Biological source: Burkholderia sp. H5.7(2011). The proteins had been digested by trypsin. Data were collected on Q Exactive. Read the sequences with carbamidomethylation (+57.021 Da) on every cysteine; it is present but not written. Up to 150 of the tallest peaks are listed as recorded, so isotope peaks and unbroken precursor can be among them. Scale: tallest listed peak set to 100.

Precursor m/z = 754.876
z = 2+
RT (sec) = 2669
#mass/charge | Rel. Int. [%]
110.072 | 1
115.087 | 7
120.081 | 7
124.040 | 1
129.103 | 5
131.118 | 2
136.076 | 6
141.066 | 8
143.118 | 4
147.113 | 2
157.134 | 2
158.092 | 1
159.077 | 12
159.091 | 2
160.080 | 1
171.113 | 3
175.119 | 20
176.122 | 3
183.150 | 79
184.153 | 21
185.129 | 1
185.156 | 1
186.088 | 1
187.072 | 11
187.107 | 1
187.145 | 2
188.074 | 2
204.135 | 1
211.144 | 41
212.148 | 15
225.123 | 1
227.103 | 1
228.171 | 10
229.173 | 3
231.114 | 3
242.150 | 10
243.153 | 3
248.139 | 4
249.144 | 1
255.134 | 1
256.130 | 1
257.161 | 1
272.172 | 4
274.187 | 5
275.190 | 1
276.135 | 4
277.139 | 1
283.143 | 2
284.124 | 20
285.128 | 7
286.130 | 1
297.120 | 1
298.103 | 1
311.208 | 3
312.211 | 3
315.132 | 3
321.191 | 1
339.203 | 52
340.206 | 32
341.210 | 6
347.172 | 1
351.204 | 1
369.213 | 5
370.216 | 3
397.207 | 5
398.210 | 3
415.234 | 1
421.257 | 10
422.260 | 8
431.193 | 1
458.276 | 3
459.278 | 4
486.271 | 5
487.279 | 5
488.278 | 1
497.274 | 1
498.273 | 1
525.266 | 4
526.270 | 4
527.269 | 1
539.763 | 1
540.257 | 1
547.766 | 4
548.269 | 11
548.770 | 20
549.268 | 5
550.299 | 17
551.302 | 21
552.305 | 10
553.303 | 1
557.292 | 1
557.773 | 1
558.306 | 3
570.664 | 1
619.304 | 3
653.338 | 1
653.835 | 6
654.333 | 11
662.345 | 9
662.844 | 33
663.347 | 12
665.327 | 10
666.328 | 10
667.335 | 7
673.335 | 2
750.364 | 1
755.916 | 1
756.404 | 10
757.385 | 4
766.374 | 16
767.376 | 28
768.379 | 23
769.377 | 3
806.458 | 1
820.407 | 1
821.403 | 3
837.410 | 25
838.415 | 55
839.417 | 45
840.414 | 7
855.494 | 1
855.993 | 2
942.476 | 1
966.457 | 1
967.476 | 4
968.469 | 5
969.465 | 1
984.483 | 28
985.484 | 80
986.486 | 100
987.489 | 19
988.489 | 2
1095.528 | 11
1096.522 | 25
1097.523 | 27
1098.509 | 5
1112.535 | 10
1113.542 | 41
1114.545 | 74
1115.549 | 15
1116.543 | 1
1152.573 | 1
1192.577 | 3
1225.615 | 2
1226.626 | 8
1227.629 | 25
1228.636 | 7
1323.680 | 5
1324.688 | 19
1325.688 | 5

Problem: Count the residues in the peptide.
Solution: Peptide length = 13 residues.

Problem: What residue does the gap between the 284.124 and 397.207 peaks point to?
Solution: The gap comes to 113.083. The residue that fits is leucine or isoleucine (L/I), residue mass 113.084.

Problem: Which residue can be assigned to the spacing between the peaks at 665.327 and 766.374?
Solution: Measured gap 101.047 versus residue mass 101.048: a match to threonine (T).

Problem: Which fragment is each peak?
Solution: y1 +R (175.119) | y2 +V (274.187) | y3 +F (421.257) | y4 +E (550.299) | y5 +D (665.327) | y6 +T (766.374) | y7 +A (837.410) | y8 +F (984.483) | y9 +Q (1112.535) | y10 +L (1225.615) | b2 +GE (187.072) | b3 +P (284.124) | b4 +L (397.207) | b5 +Q (525.266) | y1-NH3 (158.092) | y2-NH3 (257.161) | y9-H2O²⁺ (547.766) | a2 (159.077) | a3 (256.130) | a4 (369.213) | a5 (497.274) | int. PLQ (339.203) | int. QFA (347.172) | int. PLQF (486.271) | imm(F) (120.081) | a2 13C (160.080) | y1 13C (176.122) | b2 13C (188.074) | y2 13C (275.190) | b3 13C (285.128) | b3 13C2 (286.130) | b4 13C (398.210)

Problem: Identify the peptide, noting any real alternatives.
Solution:
1) GEPLQFATDEFVR (0.99)

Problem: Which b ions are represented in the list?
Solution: b2, b3, b4 and b5.

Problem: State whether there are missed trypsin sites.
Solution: Count: 0.

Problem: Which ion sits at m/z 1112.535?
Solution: Assignment for m/z 1112.535: y9, i.e. the last 9 residues (QFATDEFVR), charge 1+.